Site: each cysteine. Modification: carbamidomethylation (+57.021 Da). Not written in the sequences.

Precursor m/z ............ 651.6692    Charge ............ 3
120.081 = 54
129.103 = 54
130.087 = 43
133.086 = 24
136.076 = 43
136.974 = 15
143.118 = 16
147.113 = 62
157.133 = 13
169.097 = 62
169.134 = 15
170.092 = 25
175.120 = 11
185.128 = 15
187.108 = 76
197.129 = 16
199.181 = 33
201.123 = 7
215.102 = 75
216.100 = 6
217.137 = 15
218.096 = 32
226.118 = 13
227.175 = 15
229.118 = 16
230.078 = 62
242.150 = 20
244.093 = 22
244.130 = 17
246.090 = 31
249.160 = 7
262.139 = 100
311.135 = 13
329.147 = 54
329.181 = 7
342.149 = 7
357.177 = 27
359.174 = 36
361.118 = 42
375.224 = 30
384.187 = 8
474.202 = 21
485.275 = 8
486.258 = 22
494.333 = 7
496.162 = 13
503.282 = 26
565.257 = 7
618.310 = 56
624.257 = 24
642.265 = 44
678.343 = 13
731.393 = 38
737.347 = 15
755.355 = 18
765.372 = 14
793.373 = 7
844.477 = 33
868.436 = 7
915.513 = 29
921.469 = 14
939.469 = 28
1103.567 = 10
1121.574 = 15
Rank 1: VDNMIIQSIALLDQLDK + an aluminium ion in place of three protons (+23.958 Da) (site open)
Estimated confidence: 0.90
Alternative assignments: none found
Measured neutral mass: 1951.986 Da
Marked peaks: [(262.139, "y2"), (187.108, "a2"), (215.102, "b2"), (147.113, "y1"), (230.078, "internal DN"), (129.103, "y1-H2O"), (329.147, "b3"), (642.265, "y5"), (130.087, "y1-NH3"), (361.118, "internal DNM"), (359.174, "internal NMI"), (199.181, "internal II-CO"), (218.096, "internal NM-CO"), (246.090, "internal NM"), (375.224, "y3"), (939.469, "y8"), (357.177, "internal QLD"), (503.282, "y4"), (624.257, "y5-H2O"), (486.258, "y4-NH3"), (474.202, "internal DNMI"), (242.150, "internal IQ"), (755.355, "y6"), (244.130, "y2-H2O"), (229.118, "internal LD"), (1121.574, "y10-H2O"), (227.175, "internal II"), (737.347, "y6-H2O"), (185.128, "internal IA"), (921.469, "y8-H2O"), (157.133, "internal IA-CO"), (311.135, "b3-H2O"), (496.162, "internal D[+23.9581]QLD"), (485.275, "y4-H2O"), (201.123, "internal SI"), (868.436, "y7"), (329.181, "internal IQS"), (216.100, "internal QS")]

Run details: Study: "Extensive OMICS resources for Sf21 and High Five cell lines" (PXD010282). Organisms in this study: Spodoptera frugiperda and Trichoplusia ni. Sample details: strain: Sf21; material: cells; extract: tryptic peptides, high pH reversed-phase prefractionated; method: MaxQuant Andromeda peak list, HCD FTMS. Digest: trypsin. Charge deconvolution was applied to those fragments whose charge was readable.